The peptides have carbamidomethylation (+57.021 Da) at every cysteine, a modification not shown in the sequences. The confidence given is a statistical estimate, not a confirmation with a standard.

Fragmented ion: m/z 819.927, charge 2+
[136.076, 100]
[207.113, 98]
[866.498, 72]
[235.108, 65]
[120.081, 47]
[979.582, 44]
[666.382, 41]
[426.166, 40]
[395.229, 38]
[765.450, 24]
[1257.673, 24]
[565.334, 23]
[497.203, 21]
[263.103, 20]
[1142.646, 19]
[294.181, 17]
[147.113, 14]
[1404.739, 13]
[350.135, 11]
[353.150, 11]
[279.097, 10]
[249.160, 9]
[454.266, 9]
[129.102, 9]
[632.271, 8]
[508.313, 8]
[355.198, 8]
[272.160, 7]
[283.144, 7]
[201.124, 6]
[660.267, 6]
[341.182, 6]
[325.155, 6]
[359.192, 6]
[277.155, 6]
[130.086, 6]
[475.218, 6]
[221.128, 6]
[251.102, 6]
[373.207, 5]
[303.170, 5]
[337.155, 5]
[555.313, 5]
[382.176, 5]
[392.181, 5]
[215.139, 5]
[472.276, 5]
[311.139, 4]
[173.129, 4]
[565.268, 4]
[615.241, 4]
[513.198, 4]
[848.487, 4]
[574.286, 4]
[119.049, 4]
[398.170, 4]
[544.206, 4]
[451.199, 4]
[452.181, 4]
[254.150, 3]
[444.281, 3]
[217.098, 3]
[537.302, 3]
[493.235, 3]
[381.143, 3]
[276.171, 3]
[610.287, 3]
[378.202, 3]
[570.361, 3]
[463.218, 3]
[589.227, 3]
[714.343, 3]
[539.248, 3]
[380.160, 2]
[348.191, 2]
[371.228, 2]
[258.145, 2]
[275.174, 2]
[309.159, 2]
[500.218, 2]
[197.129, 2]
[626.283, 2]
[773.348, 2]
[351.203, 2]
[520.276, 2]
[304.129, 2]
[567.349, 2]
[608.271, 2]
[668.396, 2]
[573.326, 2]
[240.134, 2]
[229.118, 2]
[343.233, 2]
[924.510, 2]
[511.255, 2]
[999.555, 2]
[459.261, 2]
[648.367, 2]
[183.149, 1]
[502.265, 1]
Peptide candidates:
* AYFDYITVTGITFK | 0.99
Calculated mass: 1637.8341 Da
Explained intensity: 82%
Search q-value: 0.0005
Taxon: Coprothermobacter proteolyticus
Neutral mass: 1637.839 Da
Residues whose order the peaks leave open: A1-Y2
Peak labels:
136.076  imm Y
207.113  a2
866.498  y8
235.108  b2
120.081  imm F
979.582  y9
666.382  y6
426.166  int. YFD
395.229  y3
765.450  y7
1257.673  y11
565.334  y5
497.203  b4
263.103  int. FD
1142.646  y10
294.181  y2
147.113  y1
1404.739  y12
279.097  int. DY
129.102  y1-H2O
632.271  a5
508.313  y4
272.160  int. TGI
283.144  int. YF-CO
201.124  int. TV
660.267  b5
359.192  int. TVTG
277.155  y2-NH3
130.086  y1-NH3
251.102  int. DY-CO
373.207  int. TGIT
382.176  b3
392.181  int. DYI
215.139  int. IT
311.139  int. YF
173.129  int. TV-CO
848.487  y8-H2O
254.150  int. TGI-H2O
217.098  b2-H2O
276.171  y2-H2O
378.202  y3-NH3
589.227  int. YFDY
539.248  int. FDYI
371.228  int. VTGI
258.145  int. VTG
197.129  int. IT-H2O
773.348  b6
240.134  int. VTG-H2O
648.367  y6-H2O

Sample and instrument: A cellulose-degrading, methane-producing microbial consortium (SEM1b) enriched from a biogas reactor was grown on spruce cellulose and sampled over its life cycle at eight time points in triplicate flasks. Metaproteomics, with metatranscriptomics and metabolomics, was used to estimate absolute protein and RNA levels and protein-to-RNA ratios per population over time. Sample details: organism: SEM1b microbial consortium (Ruminiclostridium thermocellum, Coprothermobacter proteolyticus, Methanothermobacter thermautotrophicus and others); material: cells from culture; medium: spruce cellulose medium; time: 13 h. Proteins were subjected to digestion with trypsin. Fragmentation by HCD; spectra measured on Q Exactive.